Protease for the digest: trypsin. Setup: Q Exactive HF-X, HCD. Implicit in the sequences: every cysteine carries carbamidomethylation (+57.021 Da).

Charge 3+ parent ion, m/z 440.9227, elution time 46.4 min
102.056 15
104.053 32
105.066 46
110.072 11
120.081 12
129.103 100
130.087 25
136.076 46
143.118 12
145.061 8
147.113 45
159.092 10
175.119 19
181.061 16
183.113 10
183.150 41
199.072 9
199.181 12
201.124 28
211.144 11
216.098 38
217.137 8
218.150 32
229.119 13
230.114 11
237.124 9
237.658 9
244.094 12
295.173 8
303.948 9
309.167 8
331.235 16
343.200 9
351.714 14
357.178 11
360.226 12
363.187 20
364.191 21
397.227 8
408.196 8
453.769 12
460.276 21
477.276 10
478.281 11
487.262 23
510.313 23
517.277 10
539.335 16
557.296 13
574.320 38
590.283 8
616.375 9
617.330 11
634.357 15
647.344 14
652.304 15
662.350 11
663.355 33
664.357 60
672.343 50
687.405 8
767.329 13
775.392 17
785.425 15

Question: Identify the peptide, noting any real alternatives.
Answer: KKVYDLNEIAK, 0.99

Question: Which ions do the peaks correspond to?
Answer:
* 102.056 = immonium E
* 129.103 = b2(2+)
* 130.087 = y1-17
* 136.076 = immonium Y
* 147.113 = y1
* 201.124 = y2-17
* 218.150 = y2
* 309.167 = b5-17(2+)
* 331.235 = y3
* 357.178 = internal LNE
* 460.276 = y4
* 557.296 = y5-17
* 574.320 = y5
* 617.330 = b5-17
* 634.357 = b5
* 687.405 = y6

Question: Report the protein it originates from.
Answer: Ester hydrolase C11orf54 homolog (Q91V76), residues 75 to 85; the same sequence is also encoded elsewhere (other genes: 1).

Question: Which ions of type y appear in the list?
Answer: y1, y2, y3, y4, y5 and y6.